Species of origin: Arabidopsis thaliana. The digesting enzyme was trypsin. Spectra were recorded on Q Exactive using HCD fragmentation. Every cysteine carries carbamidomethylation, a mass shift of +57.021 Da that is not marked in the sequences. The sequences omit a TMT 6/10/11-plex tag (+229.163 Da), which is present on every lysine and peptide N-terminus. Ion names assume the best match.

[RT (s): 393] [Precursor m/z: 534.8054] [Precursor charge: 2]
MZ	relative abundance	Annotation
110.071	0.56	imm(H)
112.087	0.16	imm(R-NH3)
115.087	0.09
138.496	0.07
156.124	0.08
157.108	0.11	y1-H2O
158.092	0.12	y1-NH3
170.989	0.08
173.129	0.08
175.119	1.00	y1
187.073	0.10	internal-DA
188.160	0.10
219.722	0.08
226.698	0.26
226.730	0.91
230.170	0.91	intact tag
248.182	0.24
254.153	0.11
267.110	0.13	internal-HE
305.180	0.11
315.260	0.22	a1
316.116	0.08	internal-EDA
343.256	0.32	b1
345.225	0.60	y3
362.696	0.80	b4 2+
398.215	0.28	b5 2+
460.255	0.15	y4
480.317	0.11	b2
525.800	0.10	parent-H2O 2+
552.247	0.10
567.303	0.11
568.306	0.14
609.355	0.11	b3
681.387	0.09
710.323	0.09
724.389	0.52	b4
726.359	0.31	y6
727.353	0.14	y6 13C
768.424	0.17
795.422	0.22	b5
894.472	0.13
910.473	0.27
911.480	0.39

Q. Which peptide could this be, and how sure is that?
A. IHEDAVR
How sure: 90%

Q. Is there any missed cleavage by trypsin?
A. No missed cleavages.

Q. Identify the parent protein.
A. Vacuolar protein sorting-associated protein 51 homolog (VPS51, Q0WQ75), residues 292 to 298; number of other genes with the same peptide: 3.

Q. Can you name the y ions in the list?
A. y1, y3, y4 and y6.